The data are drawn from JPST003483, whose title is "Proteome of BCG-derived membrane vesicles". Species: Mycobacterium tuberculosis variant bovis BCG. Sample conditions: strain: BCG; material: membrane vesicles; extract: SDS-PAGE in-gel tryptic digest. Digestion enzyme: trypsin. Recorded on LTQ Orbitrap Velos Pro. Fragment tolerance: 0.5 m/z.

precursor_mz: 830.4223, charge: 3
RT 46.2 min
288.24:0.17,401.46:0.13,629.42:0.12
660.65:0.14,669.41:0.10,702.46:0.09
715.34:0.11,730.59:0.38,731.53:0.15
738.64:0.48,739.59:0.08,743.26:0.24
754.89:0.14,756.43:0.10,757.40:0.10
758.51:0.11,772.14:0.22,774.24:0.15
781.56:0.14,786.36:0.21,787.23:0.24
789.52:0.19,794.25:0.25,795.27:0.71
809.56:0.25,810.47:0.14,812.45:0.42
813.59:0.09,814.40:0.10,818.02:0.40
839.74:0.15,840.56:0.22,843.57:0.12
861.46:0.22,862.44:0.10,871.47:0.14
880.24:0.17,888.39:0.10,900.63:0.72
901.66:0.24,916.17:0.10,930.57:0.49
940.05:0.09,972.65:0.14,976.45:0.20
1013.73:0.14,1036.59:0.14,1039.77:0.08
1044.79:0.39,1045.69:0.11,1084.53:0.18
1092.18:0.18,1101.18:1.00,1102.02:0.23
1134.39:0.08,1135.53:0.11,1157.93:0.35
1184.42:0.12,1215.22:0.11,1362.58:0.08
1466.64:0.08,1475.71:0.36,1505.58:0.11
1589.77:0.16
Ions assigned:
mz,ion
288.24,y2 +LR
401.46,y3 +L
629.42,y5 +DL
730.59,y6 +T
843.57,y7 +I
900.63,y8 +G
1013.73,y9 +L
757.40,y15^2+
972.65,y18^2+ +WED
861.46,b7
976.45,b8 +D
1134.39,b10 +GT
738.64,b14^2+
1589.77,b15 +L
795.27,b15^2+
1044.79,b20^2+
1157.93,b22^2+ +LL
731.53,y6 M+1
862.44,b7 M+1
901.66,y8 M+1
Top candidate: LDTDTWEDGTN[+0.9840]GGLLGITDLLLR [0.80]; alternatively LDTDTWEDGTNGGLLGITDLLLR via the M+1 peak [0.05]
Either deamidation, or the instrument picked a heavier isotope.
Protein match: Probable arabinosyltransferase B (embB, P9WNL7) | Location: 1023-1045 | Observed mass: 2488.245 Da